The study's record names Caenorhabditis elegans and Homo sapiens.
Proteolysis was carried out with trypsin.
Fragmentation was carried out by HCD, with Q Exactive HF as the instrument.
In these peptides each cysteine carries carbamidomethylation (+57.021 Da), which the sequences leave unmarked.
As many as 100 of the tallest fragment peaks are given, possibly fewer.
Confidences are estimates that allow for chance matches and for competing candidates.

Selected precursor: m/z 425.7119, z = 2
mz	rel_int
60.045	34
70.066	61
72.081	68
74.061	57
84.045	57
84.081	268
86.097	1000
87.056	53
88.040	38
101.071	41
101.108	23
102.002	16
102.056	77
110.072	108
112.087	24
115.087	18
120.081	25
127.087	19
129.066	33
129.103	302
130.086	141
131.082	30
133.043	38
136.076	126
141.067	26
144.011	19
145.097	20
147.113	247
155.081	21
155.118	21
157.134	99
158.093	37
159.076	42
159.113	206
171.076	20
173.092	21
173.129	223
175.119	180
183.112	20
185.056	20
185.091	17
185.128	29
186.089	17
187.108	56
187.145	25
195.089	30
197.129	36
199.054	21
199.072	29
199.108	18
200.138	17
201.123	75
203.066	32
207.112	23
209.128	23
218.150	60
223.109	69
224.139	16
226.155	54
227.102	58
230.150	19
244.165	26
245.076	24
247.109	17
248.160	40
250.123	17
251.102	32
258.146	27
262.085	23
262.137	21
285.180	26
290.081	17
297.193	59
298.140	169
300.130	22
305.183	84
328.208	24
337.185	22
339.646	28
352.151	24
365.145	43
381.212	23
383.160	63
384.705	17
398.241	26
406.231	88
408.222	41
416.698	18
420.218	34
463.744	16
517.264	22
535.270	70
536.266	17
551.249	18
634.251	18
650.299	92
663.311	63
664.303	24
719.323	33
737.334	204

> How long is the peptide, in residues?
Residue count: 8.

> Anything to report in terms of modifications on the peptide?
No, none to report.

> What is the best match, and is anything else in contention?
LSDETGTK (confidence 99%)

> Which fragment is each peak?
[(147.113, "y1"), (248.160, "y2"), (305.183, "y3"), (406.231, "y4"), (535.270, "y5"), (650.299, "y6"), (737.334, "y7"), (201.123, "b2"), (129.103, "y1-H2O"), (130.086, "y1-NH3"), (230.150, "y2-H2O"), (517.264, "y5-H2O"), (719.323, "y7-H2O"), (183.112, "b2-H2O"), (298.140, "b3-H2O"), (173.129, "a2"), (131.082, "TG-CO internal"), (141.067, "TG-H2O internal"), (159.076, "TG internal"), (185.056, "SD-H2O internal"), (203.066, "SD internal"), (245.076, "DE internal"), (60.045, "immonium S"), (74.061, "immonium T"), (84.045, "immonium E-H2O"), (84.081, "immonium K-NH3"), (86.097, "immonium L/I"), (88.040, "immonium D"), (101.108, "immonium K"), (102.056, "immonium E")]

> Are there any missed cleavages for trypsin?
Zero missed sites.

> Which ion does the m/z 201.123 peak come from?
The annotation at m/z 201.123 is b2, which stands for the first 2 residues (LS), charge 1+.